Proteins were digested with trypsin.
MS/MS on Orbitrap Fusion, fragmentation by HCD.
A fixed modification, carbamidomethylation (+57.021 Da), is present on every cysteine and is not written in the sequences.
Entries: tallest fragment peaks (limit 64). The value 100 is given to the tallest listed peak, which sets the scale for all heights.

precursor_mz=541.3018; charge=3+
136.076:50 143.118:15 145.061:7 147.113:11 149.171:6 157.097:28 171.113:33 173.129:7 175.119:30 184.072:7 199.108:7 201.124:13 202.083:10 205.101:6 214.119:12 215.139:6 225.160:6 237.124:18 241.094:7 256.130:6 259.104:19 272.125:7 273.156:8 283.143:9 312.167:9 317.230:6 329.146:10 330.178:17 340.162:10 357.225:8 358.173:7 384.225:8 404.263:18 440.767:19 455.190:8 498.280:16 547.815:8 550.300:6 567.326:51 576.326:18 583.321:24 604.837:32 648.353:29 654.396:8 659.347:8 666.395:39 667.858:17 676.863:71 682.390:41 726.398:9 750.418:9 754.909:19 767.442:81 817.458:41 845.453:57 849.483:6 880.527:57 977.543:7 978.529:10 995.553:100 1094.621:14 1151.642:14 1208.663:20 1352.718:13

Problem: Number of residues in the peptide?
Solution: 16 residues.

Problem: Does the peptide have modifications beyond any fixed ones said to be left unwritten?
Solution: Yes. The peptide carries the following: methylation on K15.

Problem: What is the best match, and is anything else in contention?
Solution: LGVGSGGVDLTVYSK[+14.0157]R (confidence 0.90)

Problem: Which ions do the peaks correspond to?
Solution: 175.119 y1, 317.230 y2, 404.263 y3, 567.326 y4, 666.395 y5, 767.442 y6, 384.225 y6++, 880.527 y7, 440.767 y7++, 995.553 y8, 498.280 y8++, 1094.621 y9, 547.815 y9++, 1151.642 y10, 576.326 y10++, 1208.663 y11, 604.837 y11++, 648.353 y12++, 1352.718 y13, 676.863 y13++, 726.398 y14++, 754.909 y15++, 171.113 b2, 550.300 y4-NH3, 750.418 y6-NH3, 977.543 y8-H2O, 978.529 y8-NH3, 667.858 y13-H2O++, 143.118 a2, 145.061 internal-GS, 157.097 internal-GV, 173.129 internal-TV-CO, 184.072 internal-GSG-H2O, 201.124 internal-TV, 202.083 internal-GSG, 214.119 internal-GVG, 215.139 internal-LT, 259.104 internal-GSGG, 272.125 internal-GVD, 329.146 internal-GGVD, 136.076 immonium Y

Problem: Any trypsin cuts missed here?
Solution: None present.